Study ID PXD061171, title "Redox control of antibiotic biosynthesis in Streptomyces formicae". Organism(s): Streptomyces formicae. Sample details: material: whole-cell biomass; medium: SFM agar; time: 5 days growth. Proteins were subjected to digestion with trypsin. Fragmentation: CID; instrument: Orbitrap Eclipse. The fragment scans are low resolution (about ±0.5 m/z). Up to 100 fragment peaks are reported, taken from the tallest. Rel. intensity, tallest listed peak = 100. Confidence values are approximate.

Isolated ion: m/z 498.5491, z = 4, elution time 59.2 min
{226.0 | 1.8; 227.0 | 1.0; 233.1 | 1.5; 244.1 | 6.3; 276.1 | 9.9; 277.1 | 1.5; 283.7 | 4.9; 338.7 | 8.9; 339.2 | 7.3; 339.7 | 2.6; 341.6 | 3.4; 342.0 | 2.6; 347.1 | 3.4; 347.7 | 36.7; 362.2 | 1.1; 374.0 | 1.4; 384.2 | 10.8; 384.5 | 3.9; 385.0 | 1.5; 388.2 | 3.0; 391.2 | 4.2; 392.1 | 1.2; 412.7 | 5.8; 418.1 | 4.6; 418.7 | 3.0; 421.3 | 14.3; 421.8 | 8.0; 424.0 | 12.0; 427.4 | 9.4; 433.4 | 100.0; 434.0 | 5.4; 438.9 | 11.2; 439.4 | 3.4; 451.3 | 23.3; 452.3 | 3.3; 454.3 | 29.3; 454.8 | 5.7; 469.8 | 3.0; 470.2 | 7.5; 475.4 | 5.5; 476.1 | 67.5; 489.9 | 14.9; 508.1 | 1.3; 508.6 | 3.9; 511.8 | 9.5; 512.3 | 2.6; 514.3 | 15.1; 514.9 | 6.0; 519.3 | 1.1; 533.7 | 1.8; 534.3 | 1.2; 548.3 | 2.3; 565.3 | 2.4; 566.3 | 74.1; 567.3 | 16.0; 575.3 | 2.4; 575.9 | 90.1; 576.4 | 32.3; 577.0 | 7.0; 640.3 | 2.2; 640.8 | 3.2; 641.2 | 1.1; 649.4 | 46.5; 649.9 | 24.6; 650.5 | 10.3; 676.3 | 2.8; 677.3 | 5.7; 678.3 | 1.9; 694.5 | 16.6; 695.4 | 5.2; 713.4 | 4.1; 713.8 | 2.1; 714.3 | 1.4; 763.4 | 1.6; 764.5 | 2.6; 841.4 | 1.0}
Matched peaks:
451.3	y1 +K(+304.21)
566.3	y2 +D
694.5	y3 +Q
347.7	y3++
421.3	y4++ +F
475.4	b2 +(+304.21)-GI
454.3	b3++ +K(+304.21)
511.8	b4++ +D
575.9	b5++ +Q
649.4	b6++ +F
433.4	y1-H2O
548.3	y2-H2O
452.3	y1 iso1
567.3	y2 iso1
695.4	y3 iso1
Peptide call: (+304.21)-GIK(+304.21)DQFQDK(+304.21)
Confidence: 99%
Theoretical neutral mass: 1990.1669 Da
Mass error: +0.2 ppm
Bond coverage: 7 of 8
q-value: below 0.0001
Source protein: CsbD-like domain-containing protein (KY5_3369, A0A291QA62)
Protein's organism: Streptomyces formicae
Precursor neutral mass: 1990.167 Da